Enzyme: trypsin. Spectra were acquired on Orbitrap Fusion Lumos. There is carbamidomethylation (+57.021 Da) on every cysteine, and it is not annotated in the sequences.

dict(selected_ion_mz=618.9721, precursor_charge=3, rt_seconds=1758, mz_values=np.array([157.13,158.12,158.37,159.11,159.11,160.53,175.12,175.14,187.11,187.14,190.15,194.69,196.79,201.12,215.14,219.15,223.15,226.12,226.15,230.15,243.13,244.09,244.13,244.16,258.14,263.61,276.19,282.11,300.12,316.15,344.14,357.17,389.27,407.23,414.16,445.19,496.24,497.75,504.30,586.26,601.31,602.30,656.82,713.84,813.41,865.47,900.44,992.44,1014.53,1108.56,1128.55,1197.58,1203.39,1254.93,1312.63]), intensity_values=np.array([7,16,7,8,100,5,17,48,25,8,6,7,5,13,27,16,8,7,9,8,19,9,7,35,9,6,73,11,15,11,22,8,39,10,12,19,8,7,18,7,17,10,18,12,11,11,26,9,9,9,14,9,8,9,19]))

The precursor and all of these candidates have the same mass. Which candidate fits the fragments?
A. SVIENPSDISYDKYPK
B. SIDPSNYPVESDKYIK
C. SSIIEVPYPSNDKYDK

Answer A: SVIENPSDISYDKYPK.

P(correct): 99%
Annotation:
m/z 159.11: a2
m/z 187.11: b2
m/z 226.15: y2-H2O
m/z 244.16: y2
m/z 282.11: int(PSD-H2O)
m/z 300.12: int(PSD)
m/z 316.15: int(SDI)
m/z 357.17: int(IEN)
m/z 407.23: y3
m/z 414.16: int(NPSD)
m/z 656.82: y11^2
m/z 713.84: y12^2
m/z 813.41: y6
m/z 900.44: y7
m/z 1128.55: y9
m/z 1197.58: y10-H2O
m/z 1312.63: y11